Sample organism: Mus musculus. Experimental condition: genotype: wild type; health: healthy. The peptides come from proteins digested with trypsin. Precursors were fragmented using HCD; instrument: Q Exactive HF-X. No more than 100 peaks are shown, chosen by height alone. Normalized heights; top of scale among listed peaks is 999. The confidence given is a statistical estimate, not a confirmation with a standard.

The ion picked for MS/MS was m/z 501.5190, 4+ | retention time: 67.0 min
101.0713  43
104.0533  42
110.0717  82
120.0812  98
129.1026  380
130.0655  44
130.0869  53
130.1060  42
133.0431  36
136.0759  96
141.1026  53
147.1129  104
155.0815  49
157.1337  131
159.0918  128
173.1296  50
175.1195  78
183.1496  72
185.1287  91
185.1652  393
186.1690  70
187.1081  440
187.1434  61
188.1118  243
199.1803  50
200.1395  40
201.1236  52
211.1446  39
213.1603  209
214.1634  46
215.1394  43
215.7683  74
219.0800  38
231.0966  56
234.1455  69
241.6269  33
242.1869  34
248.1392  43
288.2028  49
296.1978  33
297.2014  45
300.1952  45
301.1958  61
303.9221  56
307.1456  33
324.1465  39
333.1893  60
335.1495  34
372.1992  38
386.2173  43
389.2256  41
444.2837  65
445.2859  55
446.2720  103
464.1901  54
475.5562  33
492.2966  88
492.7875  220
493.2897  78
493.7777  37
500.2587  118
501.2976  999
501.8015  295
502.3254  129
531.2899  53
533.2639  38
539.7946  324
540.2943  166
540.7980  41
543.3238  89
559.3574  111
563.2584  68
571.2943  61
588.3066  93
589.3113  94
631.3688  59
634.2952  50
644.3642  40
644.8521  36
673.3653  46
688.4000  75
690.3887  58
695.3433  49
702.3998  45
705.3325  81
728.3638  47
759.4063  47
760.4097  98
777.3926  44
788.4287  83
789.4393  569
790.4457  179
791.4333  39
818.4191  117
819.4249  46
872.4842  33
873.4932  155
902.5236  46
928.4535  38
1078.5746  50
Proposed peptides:
1. RGASQASGPLPGPHFPLTGR, secure, 99%
Calculated monoisotopic mass: 2002.0497 Da
Precursor error: -1.4 ppm
Intensity explained: 14%
Bonds covered: 10 of 19
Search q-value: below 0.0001
Source protein: Thyroid receptor-interacting protein 6 (Trip6, Q9Z1Y4)
Location: 190-209
Neutral mass: 2002.047 Da
Order not shown by the fragments: R1-S4, Q5-A6, P9-L10, P11-H14, T18-G19
Annotated peaks: 175.1195 y1; 333.1893 y3; 446.2720 y4; 543.3238 y5; 690.3887 y6; 1078.5746 y10; 539.7946 y10++; 644.8521 y12++; 673.3653 y13++; 372.1992 b4; 571.2943 b6; 241.6269 b5-H2O++; 101.0713 Imm-Q; 110.0717 Imm-H; 120.0812 Imm-F; 540.2943 y10++ M+1; 540.7980 y10++ M+2